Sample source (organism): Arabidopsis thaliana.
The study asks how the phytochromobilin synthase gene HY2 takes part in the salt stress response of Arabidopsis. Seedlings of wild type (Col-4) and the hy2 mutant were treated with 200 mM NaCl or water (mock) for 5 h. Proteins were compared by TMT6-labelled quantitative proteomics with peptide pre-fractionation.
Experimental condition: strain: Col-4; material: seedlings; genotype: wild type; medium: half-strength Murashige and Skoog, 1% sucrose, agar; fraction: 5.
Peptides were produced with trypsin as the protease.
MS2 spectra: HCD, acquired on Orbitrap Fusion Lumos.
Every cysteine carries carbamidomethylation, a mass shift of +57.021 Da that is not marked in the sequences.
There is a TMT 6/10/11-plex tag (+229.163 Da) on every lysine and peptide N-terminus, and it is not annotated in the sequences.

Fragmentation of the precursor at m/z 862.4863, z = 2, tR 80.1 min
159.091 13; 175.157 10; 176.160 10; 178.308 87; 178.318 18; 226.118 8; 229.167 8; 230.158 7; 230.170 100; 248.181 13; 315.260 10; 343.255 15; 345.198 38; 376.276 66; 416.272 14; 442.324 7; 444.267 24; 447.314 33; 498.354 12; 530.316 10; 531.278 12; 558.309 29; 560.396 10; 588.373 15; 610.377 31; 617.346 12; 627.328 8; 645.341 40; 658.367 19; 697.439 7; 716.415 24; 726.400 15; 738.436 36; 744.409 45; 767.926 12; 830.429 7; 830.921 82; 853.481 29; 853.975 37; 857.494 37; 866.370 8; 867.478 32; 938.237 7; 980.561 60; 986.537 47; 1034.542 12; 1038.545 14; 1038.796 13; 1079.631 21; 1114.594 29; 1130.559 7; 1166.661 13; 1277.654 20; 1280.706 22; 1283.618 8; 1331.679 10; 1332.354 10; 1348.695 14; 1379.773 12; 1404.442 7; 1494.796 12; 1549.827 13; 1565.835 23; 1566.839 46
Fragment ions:
- 376.28: y1 +K
- 447.31: y2 +A
- 610.38: y3 +Y
- 738.44: y4 +Q
- 867.48: y5 +E
- 980.56: y6 +L
- 1079.63: y7 +V
- 1166.66: y8 +S
- 1280.71: y9 +N
- 1379.77: y10 +V
- 345.20: b1 +D
- 444.27: b2 +V
- 558.31: b3 +N
- 645.34: b4 +S
- 744.41: b5 +V
- 857.49: b6 +L
- 986.54: b7 +E
- 1114.59: b8 +Q
- 1277.65: b9 +Y
- 1348.70: b10 +A
- 627.33: b4-18
- 726.40: b5-18
- 1331.68: b10-17
- 416.27: a2
- 530.32: a3
- 617.35: a4
- 716.42: a5
- 853.48: parent-18(2+)
- 853.98: parent-17(2+)
- 230.17: whole tag
Assignment: DVNSVLEQYAK
Match confidence: 0.99
Mods: only the fixed ones
Elemental formula: C71[13C]8H128N16[15N]2O24
Precursor mass error: +1.3 ppm
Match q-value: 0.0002
Residues whose order the peaks leave open: none